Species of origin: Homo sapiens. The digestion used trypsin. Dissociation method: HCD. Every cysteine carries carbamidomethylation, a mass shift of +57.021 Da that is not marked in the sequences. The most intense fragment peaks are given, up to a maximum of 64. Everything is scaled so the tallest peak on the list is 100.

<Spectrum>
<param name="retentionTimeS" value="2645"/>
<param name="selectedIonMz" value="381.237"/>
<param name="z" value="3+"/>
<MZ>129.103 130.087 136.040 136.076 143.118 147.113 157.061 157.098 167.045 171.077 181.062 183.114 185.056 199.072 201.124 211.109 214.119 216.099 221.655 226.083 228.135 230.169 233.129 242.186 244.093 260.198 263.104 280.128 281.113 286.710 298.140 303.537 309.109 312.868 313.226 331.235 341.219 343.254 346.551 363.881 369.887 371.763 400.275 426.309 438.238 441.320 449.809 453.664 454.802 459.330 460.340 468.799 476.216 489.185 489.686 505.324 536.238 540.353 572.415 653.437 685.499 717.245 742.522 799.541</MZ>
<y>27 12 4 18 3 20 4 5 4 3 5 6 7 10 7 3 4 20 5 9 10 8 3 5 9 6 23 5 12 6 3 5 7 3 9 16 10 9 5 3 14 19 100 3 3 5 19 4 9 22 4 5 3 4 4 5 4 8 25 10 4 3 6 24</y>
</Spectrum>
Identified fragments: 129.103 y1-H2O | 130.087 y1-NH3 | 147.113 y1 | 157.098 internal VG | 214.119 internal VGG | 216.099 a2 | 221.655 y4-NH3 2+ | 226.083 b2-H2O | 228.135 internal GGL | 230.169 y4 2+ | 242.186 y2-H2O | 244.093 b2 | 260.198 y2 | 286.710 y5 2+ | 313.226 y3-H2O | 331.235 y3 | 341.219 internal GGLI | 343.254 y6 2+ | 371.763 y7 2+ | 400.275 y8 2+ | 426.309 internal LIKA | 441.320 y4-H2O | 449.809 y9 2+ | 459.330 y4 | 505.324 y10-H2O 2+ | 572.415 y5 | 685.499 y6 | 742.522 y7 | 799.541 y8
Best hit: NEVGGLIKALK, almost certain, 99%
Intensity explained: 65%
Cleavages seen: 9 of 10
Taxon: Homo sapiens